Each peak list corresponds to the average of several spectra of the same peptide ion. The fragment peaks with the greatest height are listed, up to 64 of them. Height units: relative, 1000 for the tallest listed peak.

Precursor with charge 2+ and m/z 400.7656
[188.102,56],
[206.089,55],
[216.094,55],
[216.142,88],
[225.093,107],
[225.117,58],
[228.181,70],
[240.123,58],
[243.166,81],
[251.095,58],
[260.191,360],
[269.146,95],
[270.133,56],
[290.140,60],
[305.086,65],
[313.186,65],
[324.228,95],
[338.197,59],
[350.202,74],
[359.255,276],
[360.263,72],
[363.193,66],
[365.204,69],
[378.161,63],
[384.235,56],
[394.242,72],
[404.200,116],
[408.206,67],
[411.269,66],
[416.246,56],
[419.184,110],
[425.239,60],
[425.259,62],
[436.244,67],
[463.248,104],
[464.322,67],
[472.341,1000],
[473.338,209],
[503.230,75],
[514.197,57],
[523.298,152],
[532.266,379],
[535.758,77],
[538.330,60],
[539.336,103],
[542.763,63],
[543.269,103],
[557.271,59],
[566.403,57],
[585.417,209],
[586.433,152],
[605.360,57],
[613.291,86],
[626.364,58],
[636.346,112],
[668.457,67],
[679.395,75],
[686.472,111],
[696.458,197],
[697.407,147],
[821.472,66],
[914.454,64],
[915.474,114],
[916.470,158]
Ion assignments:
a2: 188.102
b2: 216.094
y2-NH3: 243.166
y2: 260.191
y3: 359.255
y3 isotope: 360.263
b4-NH3: 425.239
y4: 472.341
y4 isotope: 473.338
b5-H2O: 523.298
y5: 585.417
y6-H2O: 668.457
y6: 686.472
Possible peptides:
1. NTLLVLK (secure, 99%)
Modified residues: none
Formula: C37H69N9O10
Monoisotopic mass: 799.5167 Da
Cleavages seen: 5 of 6
Order taken from the database: L6-K7

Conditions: The sample comes from Zea mays. The technique used to fragment the peptides was CID.